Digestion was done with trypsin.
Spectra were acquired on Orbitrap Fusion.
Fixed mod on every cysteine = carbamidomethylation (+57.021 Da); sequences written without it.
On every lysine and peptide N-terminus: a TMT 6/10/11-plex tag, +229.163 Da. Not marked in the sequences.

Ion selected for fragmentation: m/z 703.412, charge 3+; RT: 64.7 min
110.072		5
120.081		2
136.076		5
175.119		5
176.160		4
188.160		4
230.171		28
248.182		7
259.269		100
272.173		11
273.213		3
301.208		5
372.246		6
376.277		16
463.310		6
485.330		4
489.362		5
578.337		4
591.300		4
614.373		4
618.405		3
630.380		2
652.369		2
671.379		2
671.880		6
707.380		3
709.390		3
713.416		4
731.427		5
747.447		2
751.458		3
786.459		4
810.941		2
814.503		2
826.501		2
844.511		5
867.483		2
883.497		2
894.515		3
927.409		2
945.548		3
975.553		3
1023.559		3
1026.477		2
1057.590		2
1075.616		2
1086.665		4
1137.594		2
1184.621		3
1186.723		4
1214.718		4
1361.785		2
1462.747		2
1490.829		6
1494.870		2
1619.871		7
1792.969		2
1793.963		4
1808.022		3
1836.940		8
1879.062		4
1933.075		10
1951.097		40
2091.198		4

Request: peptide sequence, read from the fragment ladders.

Precursor neutral mass is 2107.214 Da (m/z 703.412, charge state 3+).

y ladder from the C-terminus, baseline water + proton = 19.018:
y1 376.277: +357.259 = K(+229.16)
y2 489.362: +113.085 = L/I
y3 618.405: +129.043 = E
y4 747.447: +129.042 = E
y5 894.515: +147.068 = F
y6 1023.559: +129.044 = E
y7 1137.594: +114.035 = N
y8 1494.870: +357.276 = K(+229.16)
y? 1808.022: +313.152 = unidentified residues
Subtract the last y ion from the whole peptide (MH+): 300.20 = A with the terminal +229.16

b fragments, read from the N-terminus, starting with one proton (1.007):
b1 301.208: +300.201 = A with the terminal +229.16
b2 372.246: +71.038 = A
b3 485.330: +113.084 = L/I
b4 614.373: +129.043 = E
b? 1214.718: +600.345 = unidentified residues
b? 1361.785: +147.067 = F
b? 1490.829: +129.044 = E
b? 1619.871: +129.042 = E
From the end of the b ladder to the whole peptide (MH+, less water): 470.34 = maybe K(+229.16) + L/I; order not shown

So the match is AAIEKNEFEEIK, and its mass works out to 2107.213 Da. Note that the steps do not separate L from I.

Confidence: 99%
Ion assignments: 376.28 y1, 489.36 y2, 618.41 y3, 747.45 y4, 894.52 y5, 1023.56 y6, 1137.59 y7, 1494.87 y8, 1808.02 y11, 301.21 b1, 372.25 b2, 485.33 b3, 614.37 b4, 1214.72 b7, 1361.79 b8, 1490.83 b9, 1619.87 b10, 273.21 a1, 1186.72 a7, 120.08 immonium F, 230.17 tag ion